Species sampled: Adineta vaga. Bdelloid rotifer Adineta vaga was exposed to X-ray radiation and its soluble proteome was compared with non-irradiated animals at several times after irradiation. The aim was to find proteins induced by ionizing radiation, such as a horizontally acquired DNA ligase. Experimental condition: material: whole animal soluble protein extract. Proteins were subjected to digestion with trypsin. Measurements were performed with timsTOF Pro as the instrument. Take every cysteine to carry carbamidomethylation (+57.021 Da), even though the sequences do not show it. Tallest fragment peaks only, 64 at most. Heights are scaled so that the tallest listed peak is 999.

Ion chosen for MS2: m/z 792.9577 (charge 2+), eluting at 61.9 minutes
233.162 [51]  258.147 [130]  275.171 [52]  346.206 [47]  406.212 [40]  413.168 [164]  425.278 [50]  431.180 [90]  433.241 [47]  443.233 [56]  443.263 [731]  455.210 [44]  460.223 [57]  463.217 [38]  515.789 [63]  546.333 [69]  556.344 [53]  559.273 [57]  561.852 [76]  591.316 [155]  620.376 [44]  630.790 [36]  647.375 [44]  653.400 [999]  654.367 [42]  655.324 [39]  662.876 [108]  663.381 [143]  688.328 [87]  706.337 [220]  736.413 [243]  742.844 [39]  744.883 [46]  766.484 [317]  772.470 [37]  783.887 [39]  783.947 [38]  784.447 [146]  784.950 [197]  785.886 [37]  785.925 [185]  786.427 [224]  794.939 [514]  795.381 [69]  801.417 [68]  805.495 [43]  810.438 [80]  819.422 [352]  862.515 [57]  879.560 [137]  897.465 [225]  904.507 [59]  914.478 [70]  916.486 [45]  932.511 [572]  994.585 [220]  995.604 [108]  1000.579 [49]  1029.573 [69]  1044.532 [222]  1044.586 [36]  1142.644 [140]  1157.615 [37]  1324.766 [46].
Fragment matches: y2 +QK = 275.171, y3 +A = 346.206, y4 +P = 443.263, y5 +L = 556.344, y6 +P = 653.400, y7 +I = 766.484, y8 +I = 879.560, y9 +D = 994.585, y10++ +K = 561.852, y12 +SD = 1324.766, y12++ = 662.876, y13++ +F = 736.413, b4 = 463.217, b5 +K = 591.316, b6 +D = 706.337, b7 +I = 819.422, b8 +I = 932.511, b9 +P = 1029.573, b10 +L = 1142.644, y2-NH3 = 258.147, y12-NH3++ = 654.367, b6-H2O = 688.328, b7-H2O = 801.417, a2 = 233.162, a8 = 904.507, prec-H2O++ = 783.947, prec-NH3++ = 784.447, y12++ isotope = 663.381, prec-NH3++ isotope = 784.950
Sequences that fit:
1. LFSDKDIIPLPAQK 0.50
2. LFSDKDLIPLPAQK 0.50
The sequence fits with Ile and with Leu.